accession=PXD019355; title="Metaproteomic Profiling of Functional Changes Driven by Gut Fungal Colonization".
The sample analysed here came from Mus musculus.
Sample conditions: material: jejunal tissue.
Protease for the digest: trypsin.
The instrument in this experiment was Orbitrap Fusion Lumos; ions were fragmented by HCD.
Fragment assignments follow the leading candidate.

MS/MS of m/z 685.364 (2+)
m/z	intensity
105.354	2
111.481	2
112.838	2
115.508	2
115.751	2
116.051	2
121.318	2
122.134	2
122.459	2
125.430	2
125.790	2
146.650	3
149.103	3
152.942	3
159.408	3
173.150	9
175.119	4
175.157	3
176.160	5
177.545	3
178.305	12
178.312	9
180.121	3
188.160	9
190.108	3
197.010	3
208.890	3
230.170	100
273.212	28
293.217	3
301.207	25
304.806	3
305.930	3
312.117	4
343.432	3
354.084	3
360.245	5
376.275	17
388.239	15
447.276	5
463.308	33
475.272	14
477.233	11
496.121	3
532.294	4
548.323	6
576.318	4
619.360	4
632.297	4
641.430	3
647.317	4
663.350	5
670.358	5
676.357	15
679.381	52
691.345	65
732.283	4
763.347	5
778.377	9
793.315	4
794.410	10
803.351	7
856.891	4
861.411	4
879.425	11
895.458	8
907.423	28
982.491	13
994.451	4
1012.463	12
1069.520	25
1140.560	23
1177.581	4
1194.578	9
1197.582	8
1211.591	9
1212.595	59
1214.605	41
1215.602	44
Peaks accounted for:
| m/z | ion |
|---|---|
| 376.275 | y1 |
| 463.308 | y2 |
| 679.381 | y4 |
| 794.410 | y5 |
| 895.458 | y6 |
| 982.491 | y7 |
| 1069.520 | y8 |
| 301.207 | b1 |
| 388.239 | b2 |
| 475.272 | b3 |
| 576.318 | b4 |
| 691.345 | b5 |
| 778.377 | b6 |
| 907.423 | b7 |
| 994.451 | b8 |
| 273.212 | a1 |
| 360.245 | a2 |
| 447.276 | a3 |
| 548.323 | a4 |
| 663.350 | a5 |
| 879.425 | a7 |
| 676.357 | prec-18^2+ |
| 230.170 | cleaved tag |
Suggested sequence: [TMT6plex]-ASSTDSESK[TMT6plex]
Assignment confidence: confident, 99%
Mods: a TMT 6/10/11-plex tag on the N-terminus and a TMT 6/10/11-plex tag on K9
Calculated monoisotopic mass: 1368.7138 Da
Share of listed intensity explained: 56%
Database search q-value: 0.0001
Protein: Protein phosphatase 1 regulatory subunit 14D (Ppp1r14d, Q7TT52)
Location: 33-41
Taxon: Mus musculus
Order taken from the database: none